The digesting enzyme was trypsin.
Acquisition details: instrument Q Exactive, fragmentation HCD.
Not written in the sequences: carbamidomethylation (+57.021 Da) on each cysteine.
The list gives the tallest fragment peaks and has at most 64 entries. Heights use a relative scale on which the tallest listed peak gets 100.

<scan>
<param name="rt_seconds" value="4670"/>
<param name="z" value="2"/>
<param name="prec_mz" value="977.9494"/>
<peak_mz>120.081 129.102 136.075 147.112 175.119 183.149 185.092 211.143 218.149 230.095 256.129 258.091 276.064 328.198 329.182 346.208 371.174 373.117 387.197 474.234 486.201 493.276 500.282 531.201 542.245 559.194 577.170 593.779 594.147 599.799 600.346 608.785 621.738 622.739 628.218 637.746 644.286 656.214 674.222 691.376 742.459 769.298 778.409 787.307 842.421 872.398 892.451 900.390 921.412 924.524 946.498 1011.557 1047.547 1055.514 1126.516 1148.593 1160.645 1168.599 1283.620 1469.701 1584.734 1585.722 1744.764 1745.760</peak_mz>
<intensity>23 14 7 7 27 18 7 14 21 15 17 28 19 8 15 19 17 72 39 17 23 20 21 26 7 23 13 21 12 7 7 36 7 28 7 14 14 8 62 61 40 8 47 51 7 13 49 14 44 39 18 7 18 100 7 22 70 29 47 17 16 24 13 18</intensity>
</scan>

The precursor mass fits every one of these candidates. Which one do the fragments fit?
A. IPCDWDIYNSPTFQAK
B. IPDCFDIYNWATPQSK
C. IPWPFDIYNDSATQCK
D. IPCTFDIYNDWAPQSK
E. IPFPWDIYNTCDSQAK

It is A, IPCDWDIYNSPTFQAK.

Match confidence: fairly confident
Marked peaks:
ion	m/z
y1+	147.112
y2+	218.149
y3+	346.208
y4+	493.276
y6+	691.376
y7+	778.409
y8+	892.451
y9+	1055.514
y10+	1168.599
y11+	1283.620
y12+	1469.701
y13+	1584.734
y14+	1744.764
y15++	921.412
b2+	211.143
b3+	371.174
b4+	486.201
b6+	787.307
b7+	900.390
y1-H2O+	129.102
y3-H2O+	328.198
y3-NH3+	329.182
b6-H2O+	769.298
a2+	183.149
a7+	872.398
internal SP	185.092
internal PC-CO	230.095
internal PC	258.091
internal CD	276.064
internal PCD	373.117
internal PTFQ	474.234
internal PCDW	559.194
internal CDWD	577.170
internal PCDWD	674.222
Imm-F	120.081
Imm-Y	136.075
y14+ isotope	1745.760